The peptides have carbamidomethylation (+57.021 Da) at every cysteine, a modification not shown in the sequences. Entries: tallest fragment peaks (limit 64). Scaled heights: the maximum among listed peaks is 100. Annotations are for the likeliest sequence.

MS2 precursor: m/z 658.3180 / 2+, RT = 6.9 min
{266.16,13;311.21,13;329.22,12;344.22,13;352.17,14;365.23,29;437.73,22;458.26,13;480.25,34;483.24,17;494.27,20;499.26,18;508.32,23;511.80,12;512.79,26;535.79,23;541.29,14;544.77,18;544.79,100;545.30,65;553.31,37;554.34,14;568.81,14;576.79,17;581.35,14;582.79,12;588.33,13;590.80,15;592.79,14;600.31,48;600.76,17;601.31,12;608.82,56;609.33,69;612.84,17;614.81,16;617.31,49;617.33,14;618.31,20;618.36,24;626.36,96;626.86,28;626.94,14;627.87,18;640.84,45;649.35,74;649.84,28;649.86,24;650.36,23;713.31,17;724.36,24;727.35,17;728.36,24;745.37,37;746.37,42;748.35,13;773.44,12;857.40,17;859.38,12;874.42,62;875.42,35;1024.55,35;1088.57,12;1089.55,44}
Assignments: 365.23 (y3 +AM(ox)K) | 480.25 (y4 +D) | 617.31 (y5 +H) | 745.37 (y6 +Q) | 874.42 (y7 +E) | 437.73 (y7++) | 494.27 (y8++ +L) | 1088.57 (y9 +T) | 544.79 (y9++) | 608.82 (y10++ +Q) | 329.22 (b3 +VQT) | 727.35 (y6-H2O) | 728.36 (y6-NH3) | 857.40 (y7-NH3) | 311.21 (b3-H2O) | 553.31 (b5-H2O) | 649.35 (p-H2O++) | 875.42 (y7 13C)
Peptide: VQTLEQHDAM(ox)K
ID confidence: confident
Modified residues: oxidation on M10 | Error: -1.8 ppm | Intensity explained: 37% | Backbone bonds with an ion: 8 of 10 | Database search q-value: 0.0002 | Source protein: ATP synthase subunit alpha, mitochondrial (ATP1, P07251) | Species: Saccharomyces cerevisiae

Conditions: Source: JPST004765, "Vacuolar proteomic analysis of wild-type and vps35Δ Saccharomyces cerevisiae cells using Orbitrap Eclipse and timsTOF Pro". The sample was sourced from Saccharomyces cerevisiae. The sample: strain: BY4741; material: isolated vacuoles; genotype: wild type; time: stationary phase. Proteolysis: trypsin. Fragment tolerance: 0.5 m/z.